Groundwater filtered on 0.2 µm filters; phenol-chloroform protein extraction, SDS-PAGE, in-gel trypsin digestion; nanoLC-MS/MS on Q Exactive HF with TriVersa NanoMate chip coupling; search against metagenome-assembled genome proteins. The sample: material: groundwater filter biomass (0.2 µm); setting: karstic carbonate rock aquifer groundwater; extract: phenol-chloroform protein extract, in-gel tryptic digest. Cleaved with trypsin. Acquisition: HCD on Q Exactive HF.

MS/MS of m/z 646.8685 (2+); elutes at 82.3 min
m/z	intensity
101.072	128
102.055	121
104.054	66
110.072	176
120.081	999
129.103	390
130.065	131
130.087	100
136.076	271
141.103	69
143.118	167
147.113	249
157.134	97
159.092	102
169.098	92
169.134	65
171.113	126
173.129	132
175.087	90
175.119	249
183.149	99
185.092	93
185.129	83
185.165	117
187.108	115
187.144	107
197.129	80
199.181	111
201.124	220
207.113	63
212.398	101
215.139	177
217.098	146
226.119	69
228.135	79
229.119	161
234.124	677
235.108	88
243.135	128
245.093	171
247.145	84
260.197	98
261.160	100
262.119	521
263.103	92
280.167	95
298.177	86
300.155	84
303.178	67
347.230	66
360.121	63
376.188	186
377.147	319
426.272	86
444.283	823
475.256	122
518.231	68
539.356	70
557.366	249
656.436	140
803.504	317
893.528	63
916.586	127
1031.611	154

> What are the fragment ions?
m/z 147.113: y1 +K
m/z 260.197: y2 +L
m/z 347.230: y3 +S
m/z 444.283: y4 +P
m/z 557.366: y5 +L
m/z 656.436: y6 +V
m/z 803.504: y7 +F
m/z 916.586: y8 +I
m/z 1031.611: y9 +D
m/z 262.119: b2 +NF
m/z 377.147: b3 +D
m/z 129.103: y1-H2O
m/z 130.087: y1-NH3
m/z 426.272: y4-H2O
m/z 539.356: y5-H2O
m/z 245.093: b2-NH3
m/z 360.121: b3-NH3
m/z 234.124: a2
m/z 173.129: SL-CO internal
m/z 185.092: PS internal
m/z 201.124: SL internal
m/z 229.119: DI internal
m/z 235.108: FD-CO internal
m/z 247.145: FV internal
m/z 261.160: IF internal
m/z 263.103: FD internal
m/z 280.167: LPS-H2O internal
m/z 298.177: LPS internal
m/z 376.188: FDI internal
m/z 475.256: DIFV internal
m/z 120.081: Imm-F

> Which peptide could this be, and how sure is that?
NFDIFVLPSLK
Assignment confidence: very high

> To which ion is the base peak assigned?
m/z 120.081 is identified as Imm-F, representing the immonium ion of phenylalanine.